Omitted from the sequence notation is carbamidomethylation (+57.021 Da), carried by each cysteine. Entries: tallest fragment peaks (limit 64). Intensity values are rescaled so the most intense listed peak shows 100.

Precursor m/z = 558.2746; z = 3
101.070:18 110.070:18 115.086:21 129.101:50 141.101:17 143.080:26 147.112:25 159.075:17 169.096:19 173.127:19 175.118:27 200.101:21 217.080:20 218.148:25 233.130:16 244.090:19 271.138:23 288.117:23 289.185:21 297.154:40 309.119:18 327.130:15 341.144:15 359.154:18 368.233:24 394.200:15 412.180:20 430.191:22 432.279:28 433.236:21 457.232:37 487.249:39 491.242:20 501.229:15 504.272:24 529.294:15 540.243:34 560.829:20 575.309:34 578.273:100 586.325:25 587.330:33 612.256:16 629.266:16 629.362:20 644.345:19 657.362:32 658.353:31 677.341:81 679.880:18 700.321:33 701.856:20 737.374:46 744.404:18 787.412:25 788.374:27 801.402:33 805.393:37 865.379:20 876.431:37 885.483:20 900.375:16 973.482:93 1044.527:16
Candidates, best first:
1. AASEAAQAPAQVSSDAAK [secure]
Elemental formula: C68H113N21O28; Theoretical neutral mass: 1671.8064 Da; Share of listed intensity explained: 56%; Backbone bonds with an ion: 14 of 17; Protein match: Methyltransferase, putative (TGME49_310070, A0A125YVY6); Measured neutral mass: 1671.802 Da; Residues whose order the peaks leave open: S3-E4, S14-D15
Interpreted peaks: 101.070 imm(Q) | 115.086 a2 | 129.101 y1-H2O | 141.101 int. AP-CO | 143.080 b2 | 147.112 y1 | 159.075 int. AS | 169.096 int. AP | 200.101 int. AQ | 217.080 int. SE | 218.148 y2 | 271.138 int. AAQ | 288.117 int. ASE | 289.185 y3 | 297.154 int. QAP | 341.144 b4-H2O | 359.154 b4 | 394.200 y8-H2O++ | 412.180 b5-H2O | 430.191 b5 | 487.249 y10++ | 491.242 y5 | 501.229 b6 | 578.273 y6 | 612.256 b7-NH3 | 677.341 y7 | 700.321 b8 | 788.374 y8-NH3 | 805.393 y8 | 876.431 y9 | 973.482 y10 | 1044.527 y11

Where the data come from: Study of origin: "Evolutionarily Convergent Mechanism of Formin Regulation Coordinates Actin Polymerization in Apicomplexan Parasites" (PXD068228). Organism of origin: Toxoplasma gondii ME49. Recorded for this sample: strain: ME49; extract: in-gel tryptic digest. Digestion was done with trypsin. Recorded on Orbitrap Eclipse.